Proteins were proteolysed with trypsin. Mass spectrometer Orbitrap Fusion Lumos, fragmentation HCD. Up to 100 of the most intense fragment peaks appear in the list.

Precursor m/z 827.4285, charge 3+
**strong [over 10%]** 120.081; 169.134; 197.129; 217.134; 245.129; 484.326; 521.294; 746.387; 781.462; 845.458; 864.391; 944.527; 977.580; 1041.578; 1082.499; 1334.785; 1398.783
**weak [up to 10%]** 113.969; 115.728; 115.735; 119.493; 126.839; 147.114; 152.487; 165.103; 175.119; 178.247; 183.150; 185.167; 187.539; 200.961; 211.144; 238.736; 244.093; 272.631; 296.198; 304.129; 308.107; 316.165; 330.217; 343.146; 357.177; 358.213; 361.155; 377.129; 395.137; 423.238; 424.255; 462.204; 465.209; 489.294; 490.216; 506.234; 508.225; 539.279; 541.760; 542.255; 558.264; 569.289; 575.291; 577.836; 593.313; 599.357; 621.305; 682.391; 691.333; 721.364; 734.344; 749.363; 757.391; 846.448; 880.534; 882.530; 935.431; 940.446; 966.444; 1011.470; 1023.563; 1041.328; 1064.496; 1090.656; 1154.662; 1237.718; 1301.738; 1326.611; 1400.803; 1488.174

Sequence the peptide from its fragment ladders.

At charge 3+, a precursor m/z of 827.4285 gives a neutral mass of 2479.264 Da.

y ions: C-terminus first, starting mass water plus a proton (19.018):
y1 175.119: +156.101 = R
y? 484.326: +309.207 = a gap, left open
y? 599.357: +115.031 = D
y? 746.387: +147.030 = M(+15.99)
y? 845.458: +99.071 = V
y? 944.527: +99.069 = V
y? 1041.578: +97.051 = P
y? 1154.662: +113.084 = L/I
y? 1301.738: +147.076 = F
y? 1398.783: +97.045 = P
End of the y ladder to MH+: 1081.49 = a gap, left open

b-ion series, N-terminus onward, starting at 1.007 (a proton):
b2 308.107: +307.100 = perhaps C(+57.02) + F (order unknown)
b3 395.137: +87.030 = S
b4 508.225: +113.088 = L/I
b5 621.305: +113.080 = L/I
b? 749.363: +128.058 = perhaps Q, or A + G (order unknown)
b? 864.391: +115.028 = D
b? 1011.470: +147.079 = F
b? 1082.499: +71.029 = A
b? 1326.611: +244.112 = perhaps F + P, or L/I + M (order unknown)

The steps fix [307.100]SLL[128.058]DFAPFLPVVM(ox)D[309.207]R, where a mass stands for residues that they leave open. L is written for L/I.

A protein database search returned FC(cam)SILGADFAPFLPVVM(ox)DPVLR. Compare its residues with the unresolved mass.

307.100 Da is FC(cam), whose residues add up to 307.099.
128.058 Da is GA, whose residues add up to 128.059.
309.207 Da is PVL, whose residues add up to 309.205.
The whole peptide comes to 2479.264 Da, against 2479.264 measured.

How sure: 99%
Fragment ions: 120.08 = immonium F; 169.13 = PV-CO internal; 175.12 = y1; 183.15 = LP-CO internal; 197.13 = PV internal; 211.14 = LP internal; 217.13 = PF-CO internal; 244.09 = GAD internal; 245.13 = PF internal; 296.20 = PVV internal; 308.11 = b2; 316.17 = FAP internal; 343.15 = C(cam)SI-H2O internal; 357.18 = LGAD internal; 358.21 = PFL internal; 361.16 = C(cam)SI internal; 377.13 = b3-H2O; 395.14 = b3; 423.24 = y7++; 484.33 = y4; 489.29 = y9-CH4SO++; 490.22 = b4-H2O; 508.23 = b4; 521.29 = y9++; 558.26 = PVVM(ox)D internal; 577.84 = y10++; 593.31 = a5; 599.36 = y5; 621.31 = b5; 682.39 = y6-CH4SO; 746.39 = y6; 749.36 = b7; 781.46 = y7-CH4SO; 845.46 = y7; 864.39 = b8; 944.53 = y8; 977.58 = y9-CH4SO; 1011.47 = b9; 1023.56 = y9-H2O; 1041.58 = y9; 1064.50 = b10-H2O; 1082.50 = b10; 1154.66 = y10; 1301.74 = y11; 1326.61 = b12; 1334.79 = y12-CH4SO; 1398.78 = y12